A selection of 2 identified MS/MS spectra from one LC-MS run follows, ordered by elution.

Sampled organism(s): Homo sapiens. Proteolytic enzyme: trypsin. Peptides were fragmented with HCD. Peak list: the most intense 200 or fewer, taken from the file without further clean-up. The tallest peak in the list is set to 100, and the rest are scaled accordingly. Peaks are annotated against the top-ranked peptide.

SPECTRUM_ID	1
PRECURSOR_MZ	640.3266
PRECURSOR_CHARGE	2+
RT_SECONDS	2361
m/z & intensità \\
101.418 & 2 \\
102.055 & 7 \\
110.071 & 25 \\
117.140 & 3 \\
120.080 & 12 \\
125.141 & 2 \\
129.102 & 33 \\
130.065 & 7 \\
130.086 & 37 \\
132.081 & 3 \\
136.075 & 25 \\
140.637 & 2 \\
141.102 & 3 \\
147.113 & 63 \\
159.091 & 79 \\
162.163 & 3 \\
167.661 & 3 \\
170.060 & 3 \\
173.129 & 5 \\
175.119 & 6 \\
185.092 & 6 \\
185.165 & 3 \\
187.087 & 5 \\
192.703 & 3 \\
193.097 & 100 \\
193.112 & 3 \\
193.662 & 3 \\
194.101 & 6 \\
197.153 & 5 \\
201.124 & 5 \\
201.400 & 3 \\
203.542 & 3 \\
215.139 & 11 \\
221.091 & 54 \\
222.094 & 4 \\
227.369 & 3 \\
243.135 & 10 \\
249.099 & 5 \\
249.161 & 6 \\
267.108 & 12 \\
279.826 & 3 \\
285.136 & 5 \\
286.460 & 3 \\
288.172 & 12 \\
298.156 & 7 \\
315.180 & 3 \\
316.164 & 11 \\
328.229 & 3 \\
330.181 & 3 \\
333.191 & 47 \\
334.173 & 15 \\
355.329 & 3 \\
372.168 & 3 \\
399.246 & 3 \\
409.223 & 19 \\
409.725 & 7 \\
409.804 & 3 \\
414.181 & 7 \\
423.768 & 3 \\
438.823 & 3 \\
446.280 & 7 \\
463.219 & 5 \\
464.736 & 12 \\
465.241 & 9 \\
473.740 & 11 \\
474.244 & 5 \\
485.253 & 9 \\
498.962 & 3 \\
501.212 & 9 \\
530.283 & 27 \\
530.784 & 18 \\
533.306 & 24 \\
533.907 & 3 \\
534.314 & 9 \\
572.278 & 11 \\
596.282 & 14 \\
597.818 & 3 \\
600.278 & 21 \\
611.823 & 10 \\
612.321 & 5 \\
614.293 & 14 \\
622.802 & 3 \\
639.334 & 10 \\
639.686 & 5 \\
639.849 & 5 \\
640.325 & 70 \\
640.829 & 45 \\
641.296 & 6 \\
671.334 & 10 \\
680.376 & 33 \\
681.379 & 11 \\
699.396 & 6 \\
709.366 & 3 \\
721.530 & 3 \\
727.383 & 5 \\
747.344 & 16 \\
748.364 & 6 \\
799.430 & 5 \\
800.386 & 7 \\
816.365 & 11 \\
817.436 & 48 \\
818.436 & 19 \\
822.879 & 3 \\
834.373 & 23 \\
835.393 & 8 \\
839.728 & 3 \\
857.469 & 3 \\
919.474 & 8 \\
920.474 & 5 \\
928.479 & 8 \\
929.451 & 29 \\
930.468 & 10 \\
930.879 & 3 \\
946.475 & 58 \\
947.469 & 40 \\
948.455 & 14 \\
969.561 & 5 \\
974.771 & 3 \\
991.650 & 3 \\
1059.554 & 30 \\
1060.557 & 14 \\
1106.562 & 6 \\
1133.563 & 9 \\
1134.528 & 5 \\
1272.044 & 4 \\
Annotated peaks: 147.113 [y1+ +K]; 333.191 [y2+ +W]; 446.280 [y3+ +L]; 533.306 [y4+ +S]; 680.376 [y5+ +F]; 817.436 [y6+ +H]; 409.223 [y6++]; 946.475 [y7+ +E]; 473.740 [y7++]; 1059.554 [y8+ +I]; 530.283 [y8++]; 611.823 [y9++ +Y]; 221.091 [b2+ +GY]; 334.173 [b3+ +I]; 463.219 [b4+ +E]; 600.278 [b5+ +H]; 747.344 [b6+ +F]; 834.373 [b7+ +S]; 129.102 [y1-H2O+]; 130.086 [y1-NH3+]; 315.180 [y2-H2O+]; 799.430 [y6-H2O+]; 928.479 [y7-H2O+]; 464.736 [y7-H2O++]; 316.164 [b3-H2O+]; 816.365 [b7-H2O+]; 929.451 [b8-H2O+]; 193.097 [a2+]; 572.278 [a5+]; 640.325 [precursor++]; 173.129 [SL-CO internal]; 201.124 [SL internal]; 215.139 [IE-CO internal]; 243.135 [IE internal]; 249.099 [EH-H2O internal]; 267.108 [EH internal]; 285.136 [HF internal]; 372.168 [HFS internal]; 485.253 [HFSL internal]; 501.212 [EHFS internal]; 102.055 [imm E]; 110.071 [imm H]; 120.080 [imm F]; 136.075 [imm Y]; 159.091 [imm W]; 194.101 [a2+ isotope]; 222.094 [b2+ isotope]; 409.725 [y6++ isotope]; 465.241 [y7-H2O++ isotope]; 474.244 [y7++ isotope]; 530.784 [y8++ isotope]; 534.314 [y4+ isotope]; 612.321 [y9++ isotope]; 640.829 [precursor++ isotope]; 681.379 [y5+ isotope]; 818.436 [y6+ isotope]; 1060.557 [y8+ isotope]
Possible sequences:
* GYIEHFSLWK - 0.99
Error: -0.8 ppm
Intensity explained: 77%
Order taken from the database: none

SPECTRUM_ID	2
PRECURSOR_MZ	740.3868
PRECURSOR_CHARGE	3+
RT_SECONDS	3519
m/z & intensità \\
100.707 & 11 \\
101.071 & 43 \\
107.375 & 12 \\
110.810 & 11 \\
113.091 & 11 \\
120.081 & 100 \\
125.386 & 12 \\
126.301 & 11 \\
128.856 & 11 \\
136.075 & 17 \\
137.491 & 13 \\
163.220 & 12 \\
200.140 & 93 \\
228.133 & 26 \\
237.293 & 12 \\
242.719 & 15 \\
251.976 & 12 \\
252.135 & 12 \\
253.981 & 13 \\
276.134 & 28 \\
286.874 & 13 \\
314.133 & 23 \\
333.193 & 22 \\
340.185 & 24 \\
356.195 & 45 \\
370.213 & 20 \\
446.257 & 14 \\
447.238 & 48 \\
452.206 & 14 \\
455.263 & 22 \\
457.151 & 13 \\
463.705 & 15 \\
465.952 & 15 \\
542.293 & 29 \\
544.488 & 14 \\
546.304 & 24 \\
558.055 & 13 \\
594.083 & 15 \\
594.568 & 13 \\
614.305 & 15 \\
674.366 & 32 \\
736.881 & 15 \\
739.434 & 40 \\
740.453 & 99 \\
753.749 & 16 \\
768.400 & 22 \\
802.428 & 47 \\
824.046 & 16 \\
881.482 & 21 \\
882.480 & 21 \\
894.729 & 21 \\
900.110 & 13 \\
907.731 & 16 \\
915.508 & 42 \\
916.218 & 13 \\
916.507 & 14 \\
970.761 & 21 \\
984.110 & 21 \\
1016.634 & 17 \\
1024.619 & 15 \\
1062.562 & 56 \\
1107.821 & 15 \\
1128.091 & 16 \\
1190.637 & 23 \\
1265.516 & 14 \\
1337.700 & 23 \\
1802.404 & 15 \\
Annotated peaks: 333.193 [y2+ +WK]; 447.238 [y3+ +N]; 546.304 [y4+ +V]; 674.366 [y5+ +Q]; 802.428 [y6+ +Q]; 915.508 [y7+ +L]; 1062.562 [y8+ +F]; 1190.637 [y9+ +Q]; 1337.700 [y10+ +F]; 228.133 [b2+ +NI]; 356.195 [b3+ +Q]; 455.263 [b4+ +V]; 542.293 [b5+ +S]; 768.400 [b7+ +PE]; 881.482 [b8+ +I]; 200.140 [a2+]; 276.134 [FQ internal]; 314.133 [SPE internal]; 340.185 [PEI internal]; 101.071 [imm Q]; 120.081 [imm F]; 882.480 [b8+ isotope]; 916.507 [y7+ isotope]
Possible sequences:
* NIQVSPEIFQFLQQVNWK selected as M+1 - 0.90
Intensity explained: 53%
Order taken from the database: N1-I2, P6-E7, W17-K18